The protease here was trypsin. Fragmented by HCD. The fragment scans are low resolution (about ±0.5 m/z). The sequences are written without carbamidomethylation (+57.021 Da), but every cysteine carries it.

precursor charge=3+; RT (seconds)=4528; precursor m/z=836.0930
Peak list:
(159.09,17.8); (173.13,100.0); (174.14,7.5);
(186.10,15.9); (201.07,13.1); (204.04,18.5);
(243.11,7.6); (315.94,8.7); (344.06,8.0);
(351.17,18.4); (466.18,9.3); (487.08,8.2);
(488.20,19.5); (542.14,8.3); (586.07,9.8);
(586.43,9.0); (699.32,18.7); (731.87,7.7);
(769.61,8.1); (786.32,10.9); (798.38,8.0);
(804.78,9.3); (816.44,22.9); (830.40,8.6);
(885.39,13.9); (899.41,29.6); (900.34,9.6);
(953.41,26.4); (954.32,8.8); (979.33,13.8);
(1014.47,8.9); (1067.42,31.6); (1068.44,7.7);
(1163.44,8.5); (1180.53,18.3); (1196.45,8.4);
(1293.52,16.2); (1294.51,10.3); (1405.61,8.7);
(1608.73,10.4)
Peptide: LARTSGTEEHEVEAEIFFQKGK
Match confidence: 90%
Precursor mass error: +2.9 ppm
Cleavages seen: 8 of 21
Observed mass: 2505.257 Da
Marked peaks:
  204.04 y2
  1067.42 y9
  1196.45 y10
  586.07 b6
  344.06 b7++
  816.44 b8
  542.14 b10++
  1180.53 b21++
  186.10 y2-H2O
  979.33 y8-NH3
  1293.52 b12-NH3
  830.40 p-H2O+++
  1068.44 y9 isotope
  1294.51 b12-NH3 isotope